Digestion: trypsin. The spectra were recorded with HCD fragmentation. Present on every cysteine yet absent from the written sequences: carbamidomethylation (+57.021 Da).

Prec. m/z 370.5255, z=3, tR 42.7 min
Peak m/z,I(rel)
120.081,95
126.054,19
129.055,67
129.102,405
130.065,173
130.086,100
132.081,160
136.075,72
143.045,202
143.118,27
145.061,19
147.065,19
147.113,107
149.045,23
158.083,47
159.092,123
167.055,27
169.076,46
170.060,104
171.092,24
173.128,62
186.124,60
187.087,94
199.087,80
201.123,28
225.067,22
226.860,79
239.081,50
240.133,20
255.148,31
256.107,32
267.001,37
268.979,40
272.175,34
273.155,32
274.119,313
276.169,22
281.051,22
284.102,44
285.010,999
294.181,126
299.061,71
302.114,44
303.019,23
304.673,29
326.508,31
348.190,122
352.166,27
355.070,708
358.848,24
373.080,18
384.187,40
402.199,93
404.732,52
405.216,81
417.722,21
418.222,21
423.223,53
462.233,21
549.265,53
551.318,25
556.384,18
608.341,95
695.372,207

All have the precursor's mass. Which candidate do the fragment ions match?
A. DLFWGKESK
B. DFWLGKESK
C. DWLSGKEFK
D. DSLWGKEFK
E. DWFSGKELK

Answer: C
b and y ions matched to peaks: 1 for A, 1 for B, 10 for C, 6 for D and 3 for E.

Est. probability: 99%
Ions assigned: immonium F 120.08; y1-H2O 129.10; y1-NH3 130.09; y1 147.11; immonium W 159.09; int(SGK) 273.16; a2 274.12; y2-H2O 276.17; b2-H2O 284.10; y2 294.18; b2 302.11; y5++ 304.67; y6++ 348.19; int(SGKE) 402.20; y7++ 404.73; y3-H2O 405.22; y3 423.22; int(GKEF) 462.23; y4 551.32; y5 608.34; y6 695.37